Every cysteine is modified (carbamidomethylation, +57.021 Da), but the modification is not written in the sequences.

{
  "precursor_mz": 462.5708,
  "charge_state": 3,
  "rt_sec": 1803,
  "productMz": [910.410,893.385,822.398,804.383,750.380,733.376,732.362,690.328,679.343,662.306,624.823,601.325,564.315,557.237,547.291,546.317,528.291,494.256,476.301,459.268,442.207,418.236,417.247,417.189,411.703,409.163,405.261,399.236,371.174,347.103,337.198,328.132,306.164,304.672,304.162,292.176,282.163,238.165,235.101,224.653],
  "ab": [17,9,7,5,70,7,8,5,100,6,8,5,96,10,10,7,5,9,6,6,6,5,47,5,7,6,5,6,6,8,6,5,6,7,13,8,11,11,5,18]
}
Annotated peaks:
y2	304.162
y3	417.247
y4	564.315
y5	679.343
y6	750.380
y7	910.410
y10++	624.823
b4	476.301
b7	822.398
b7++	411.703
y3-H2O	399.236
y4-NH3	547.291
y6-H2O	732.362
y7-NH3	893.385
b4-NH3	459.268
b7-H2O	804.383
a2	238.165
int. CAD	347.103
int. PLC	371.174
int. PLCAD	557.237
Interpretation: HKPLCADFLER (almost certain)
Mods: only the fixed ones | Chemical formula: C61H96N18O17S | Calculated monoisotopic mass: 1384.6922 Da | Intensity explained: 77% | Bonds covered: 7 of 10 | Measured neutral mass: 1384.691 Da

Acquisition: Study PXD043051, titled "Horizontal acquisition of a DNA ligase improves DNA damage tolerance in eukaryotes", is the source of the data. The analysed material came from Adineta vaga. Sample conditions: material: whole animal soluble protein extract. Peptides were produced with trypsin as the protease. The measurements were made on timsTOF Pro.